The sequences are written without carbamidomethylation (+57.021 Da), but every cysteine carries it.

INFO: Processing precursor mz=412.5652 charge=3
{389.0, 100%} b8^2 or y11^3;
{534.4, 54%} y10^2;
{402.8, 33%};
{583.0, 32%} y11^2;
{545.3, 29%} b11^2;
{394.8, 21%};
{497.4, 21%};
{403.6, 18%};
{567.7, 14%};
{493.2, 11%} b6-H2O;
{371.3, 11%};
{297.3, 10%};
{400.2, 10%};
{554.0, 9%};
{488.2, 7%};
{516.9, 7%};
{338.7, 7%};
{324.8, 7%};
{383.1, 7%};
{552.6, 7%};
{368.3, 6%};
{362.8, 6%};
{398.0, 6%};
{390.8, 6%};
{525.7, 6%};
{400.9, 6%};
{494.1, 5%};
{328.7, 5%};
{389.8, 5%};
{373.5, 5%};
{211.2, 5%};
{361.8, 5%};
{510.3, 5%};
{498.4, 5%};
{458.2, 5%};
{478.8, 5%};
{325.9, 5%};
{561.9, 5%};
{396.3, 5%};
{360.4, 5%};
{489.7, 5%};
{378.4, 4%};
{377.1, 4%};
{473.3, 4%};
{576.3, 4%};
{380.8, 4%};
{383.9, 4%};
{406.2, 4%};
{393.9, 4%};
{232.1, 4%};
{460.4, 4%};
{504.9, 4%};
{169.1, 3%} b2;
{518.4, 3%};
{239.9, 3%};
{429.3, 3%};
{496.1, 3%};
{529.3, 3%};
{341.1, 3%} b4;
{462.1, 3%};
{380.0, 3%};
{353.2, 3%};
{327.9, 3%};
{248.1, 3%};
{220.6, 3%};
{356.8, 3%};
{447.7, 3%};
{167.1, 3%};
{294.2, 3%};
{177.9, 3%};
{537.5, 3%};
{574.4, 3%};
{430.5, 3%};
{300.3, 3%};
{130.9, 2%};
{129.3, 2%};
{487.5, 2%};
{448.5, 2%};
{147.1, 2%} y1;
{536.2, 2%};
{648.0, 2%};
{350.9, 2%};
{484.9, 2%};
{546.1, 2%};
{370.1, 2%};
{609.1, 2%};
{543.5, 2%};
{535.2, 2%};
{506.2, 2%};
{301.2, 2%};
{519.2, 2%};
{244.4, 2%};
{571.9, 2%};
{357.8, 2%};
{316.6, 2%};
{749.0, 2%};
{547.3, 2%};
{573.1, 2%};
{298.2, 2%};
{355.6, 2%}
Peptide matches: {"APATGIHKPTDK": "99%"}
Theoretical neutral mass: 1234.6670 Da
Intensity explained: 34%
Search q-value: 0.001
Source protein: Translation initiation factor IF-2 (infB, A0A2T5IKA0)
Organism: Trichococcus patagoniensis

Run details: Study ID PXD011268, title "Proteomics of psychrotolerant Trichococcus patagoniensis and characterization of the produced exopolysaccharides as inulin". Sample source (organism): Trichococcus patagoniensis. Recorded for this sample: strain: DSM 18806T; material: cells; treatment: growth at 0 °C; extract: French press lysate, in-gel tryptic digest; fraction: gel slice a. Protein cleavage by trypsin. MS/MS on LTQ Orbitrap, fragmentation by CID. Fragment tolerance: 0.5 m/z.